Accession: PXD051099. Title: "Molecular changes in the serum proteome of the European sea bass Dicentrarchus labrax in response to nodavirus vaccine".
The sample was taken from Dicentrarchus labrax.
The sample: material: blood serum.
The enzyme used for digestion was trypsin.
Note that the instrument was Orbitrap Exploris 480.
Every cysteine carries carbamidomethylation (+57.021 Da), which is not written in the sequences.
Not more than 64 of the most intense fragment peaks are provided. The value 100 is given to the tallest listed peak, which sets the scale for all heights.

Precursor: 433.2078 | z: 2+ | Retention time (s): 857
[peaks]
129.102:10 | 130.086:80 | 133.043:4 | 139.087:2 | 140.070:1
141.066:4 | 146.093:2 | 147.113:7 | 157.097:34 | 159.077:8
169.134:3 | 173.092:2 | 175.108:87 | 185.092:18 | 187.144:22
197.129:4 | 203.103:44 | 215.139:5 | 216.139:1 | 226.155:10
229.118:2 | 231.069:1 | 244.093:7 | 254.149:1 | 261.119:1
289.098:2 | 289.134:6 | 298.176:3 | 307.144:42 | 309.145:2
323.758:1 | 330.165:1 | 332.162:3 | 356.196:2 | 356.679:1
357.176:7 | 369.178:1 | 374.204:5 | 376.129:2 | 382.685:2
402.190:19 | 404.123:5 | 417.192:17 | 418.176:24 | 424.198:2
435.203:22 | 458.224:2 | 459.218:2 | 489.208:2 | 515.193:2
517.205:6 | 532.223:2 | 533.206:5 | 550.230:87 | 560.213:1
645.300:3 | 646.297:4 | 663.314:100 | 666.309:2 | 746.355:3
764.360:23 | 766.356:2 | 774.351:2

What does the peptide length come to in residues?
The peptide has 7 residues.

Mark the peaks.
147.113: y1 +K; 307.144: y2 +C; 435.203: y3 +Q; 550.230: y4 +D; 663.314: y5 +I; 332.162: y5 2+; 764.360: y6 +T; 382.685: y6 2+; 203.103: b2 +TT; 129.102: y1-H2O; 130.086: y1-NH3; 289.134: y2-H2O; 417.192: y3-H2O; 418.176: y3-NH3; 532.223: y4-H2O; 533.206: y4-NH3; 645.300: y5-H2O; 746.355: y6-H2O; 185.092: b2-H2O; 298.176: b3-H2O; 175.108: a2; 187.144: int(TI-CO); 197.129: int(TI-H2O); 215.139: int(TI); 229.118: int(ID); 244.093: int(DQ); 289.098: int(QC); 330.165: int(TID); 357.176: int(IDQ); 404.123: int(DQC); 458.224: int(TIDQ); 517.205: int(IDQC); 133.043: immonium C(cam)

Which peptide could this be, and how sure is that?
TTIDQCK
Estimated probability: 99%

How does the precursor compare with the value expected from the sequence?
That is an error of -0.1 ppm, since the calculated m/z is 433.2078.

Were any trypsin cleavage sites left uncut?
None present.

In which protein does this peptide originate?
EGF-like domain-containing protein (LOC127374539, A0A8C4H5Z3), residues 388 to 394.